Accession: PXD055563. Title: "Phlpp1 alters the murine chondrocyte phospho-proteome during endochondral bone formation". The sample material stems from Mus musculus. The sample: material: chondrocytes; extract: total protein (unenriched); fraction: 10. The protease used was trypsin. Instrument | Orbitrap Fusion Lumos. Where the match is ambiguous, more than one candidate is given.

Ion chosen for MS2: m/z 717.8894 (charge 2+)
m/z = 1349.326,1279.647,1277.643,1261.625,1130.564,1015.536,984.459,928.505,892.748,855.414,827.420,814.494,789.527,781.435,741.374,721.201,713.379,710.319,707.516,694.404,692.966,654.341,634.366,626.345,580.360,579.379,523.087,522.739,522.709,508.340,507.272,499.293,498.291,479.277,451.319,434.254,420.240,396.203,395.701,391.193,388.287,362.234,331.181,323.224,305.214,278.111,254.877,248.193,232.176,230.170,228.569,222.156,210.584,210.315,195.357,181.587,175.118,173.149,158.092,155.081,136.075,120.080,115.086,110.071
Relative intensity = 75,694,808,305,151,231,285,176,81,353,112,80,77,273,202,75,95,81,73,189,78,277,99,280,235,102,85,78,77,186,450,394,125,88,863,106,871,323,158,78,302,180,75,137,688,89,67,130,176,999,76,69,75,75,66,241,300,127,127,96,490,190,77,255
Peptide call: (+304.21)-DSFSNEK(+304.21) - 0.99
Modified residues: a TMTpro tag on the N-terminus and a TMTpro tag on K7; Calculated mass: 1433.7648 Da; Bond coverage: 6 of 6; Protein match: Attractin (Atrn, Q9WU60); Organism: Mus musculus; Observed mass: 1433.764 Da; Residues the ladder does not order: none
Assigned peaks:
| m/z | ion |
|---|---|
| 420.24 | b1 |
| 451.32 | y1 |
| 305.21 | cleaved tag |
| 507.27 | b2 |
| 855.41 | b5 |
| 984.46 | b6 |
| 626.35 | a3 |
| 654.34 | b3 |
| 781.44 | y4 |
| 580.36 | y2 |
| 1015.54 | y6 |
| 741.37 | b4 |
| 120.08 | immonium F |
| 694.40 | y3 |
| 928.51 | y5 |
| 827.42 | a5 |
| 713.38 | a4 |
| 479.28 | a2 |